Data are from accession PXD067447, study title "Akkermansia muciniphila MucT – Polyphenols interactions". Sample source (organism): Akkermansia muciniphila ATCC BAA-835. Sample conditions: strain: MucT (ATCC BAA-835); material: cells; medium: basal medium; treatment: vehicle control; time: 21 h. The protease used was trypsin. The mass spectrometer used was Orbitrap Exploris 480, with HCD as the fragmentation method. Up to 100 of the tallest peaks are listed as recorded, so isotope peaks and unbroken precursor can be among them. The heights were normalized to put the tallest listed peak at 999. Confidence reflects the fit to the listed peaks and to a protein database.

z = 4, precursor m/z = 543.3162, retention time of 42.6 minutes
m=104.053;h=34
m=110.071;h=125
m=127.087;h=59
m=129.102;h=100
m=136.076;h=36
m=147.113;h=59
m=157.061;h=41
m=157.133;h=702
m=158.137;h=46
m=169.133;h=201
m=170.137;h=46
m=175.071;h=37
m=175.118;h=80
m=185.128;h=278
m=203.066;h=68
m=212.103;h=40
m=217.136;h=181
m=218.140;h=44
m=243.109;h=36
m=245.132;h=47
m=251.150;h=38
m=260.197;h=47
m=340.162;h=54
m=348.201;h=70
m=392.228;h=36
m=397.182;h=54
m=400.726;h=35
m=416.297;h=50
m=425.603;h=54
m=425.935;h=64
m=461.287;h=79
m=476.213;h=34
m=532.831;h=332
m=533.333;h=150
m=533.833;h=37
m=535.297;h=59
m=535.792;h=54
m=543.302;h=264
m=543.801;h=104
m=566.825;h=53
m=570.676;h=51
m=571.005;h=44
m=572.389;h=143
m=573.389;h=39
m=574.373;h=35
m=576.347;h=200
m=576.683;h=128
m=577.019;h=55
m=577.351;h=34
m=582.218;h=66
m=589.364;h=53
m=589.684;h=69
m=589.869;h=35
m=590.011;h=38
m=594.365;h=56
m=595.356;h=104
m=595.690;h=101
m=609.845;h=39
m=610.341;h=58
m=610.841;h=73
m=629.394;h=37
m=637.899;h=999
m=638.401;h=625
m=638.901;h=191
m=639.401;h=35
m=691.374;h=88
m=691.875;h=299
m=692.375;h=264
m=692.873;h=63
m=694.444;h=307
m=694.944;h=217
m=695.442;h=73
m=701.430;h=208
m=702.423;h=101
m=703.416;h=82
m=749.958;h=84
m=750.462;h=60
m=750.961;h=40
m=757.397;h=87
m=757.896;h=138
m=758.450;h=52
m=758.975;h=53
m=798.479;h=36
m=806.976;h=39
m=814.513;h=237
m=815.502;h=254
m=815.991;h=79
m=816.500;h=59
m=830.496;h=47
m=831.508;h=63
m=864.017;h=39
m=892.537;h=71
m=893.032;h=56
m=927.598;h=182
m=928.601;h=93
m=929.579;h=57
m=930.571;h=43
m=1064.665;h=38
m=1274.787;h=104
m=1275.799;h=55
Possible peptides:
1. ALSDGPNQIPLHLLEGVLKR: confident
Mods: none
Precursor error: +4.0 ppm
Cleavages seen: 13 of 19
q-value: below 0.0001
Order taken from the database: A1-L2, S3-D4, N7-Q8, P10-L11, G16-V17, L18-K19
Fragment annotation: 175.12 (y1), 416.30 (y3), 572.39 (y5), 701.43 (y6), 814.51 (y7), 927.60 (y8), 1064.67 (y9), 532.83 (y9(2+)), 1274.79 (y11), 637.90 (y11(2+)), 425.60 (y11(3+)), 694.44 (y12(2+)), 815.50 (y14(2+)), 864.02 (y15(2+)), 576.35 (y15(3+)), 892.54 (y16(2+)), 595.36 (y16(3+)), 185.13 (b2), 629.39 (y11-NH3(2+)), 749.96 (y13-NH3(2+)), 806.98 (y14-NH3(2+)), 157.13 (a2), 175.07 (internal SD-CO), 203.07 (internal SD), 212.10 (internal PN), 243.11 (internal NQ), 251.15 (internal LH), 340.16 (internal PNQ), 348.20 (internal PLH), 397.18 (internal GPNQ), 461.29 (internal IPLH), 574.37 (internal PLHLL), 703.42 (internal PLHLLE), 110.07 (immonium H), 158.14 (a2 13C), 425.94 (y11(3+) 13C), 533.33 (y9(2+) 13C), 533.83 (y9(2+) 13C2), 573.39 (y5 13C), 576.68 (y15(3+) 13C), 577.02 (y15(3+) 13C2), 577.35 (y15(3+) 13C3), 595.69 (y16(3+) 13C), 638.40 (y11(2+) 13C), 638.90 (y11(2+) 13C2), 639.40 (y11(2+) 13C3), 694.94 (y12(2+) 13C), 695.44 (y12(2+) 13C2), 750.46 (y13-NH3(2+) 13C), 750.96 (y13-NH3(2+) 13C2), 893.03 (y16(2+) 13C), 928.60 (y8 13C), 1275.80 (y11 13C)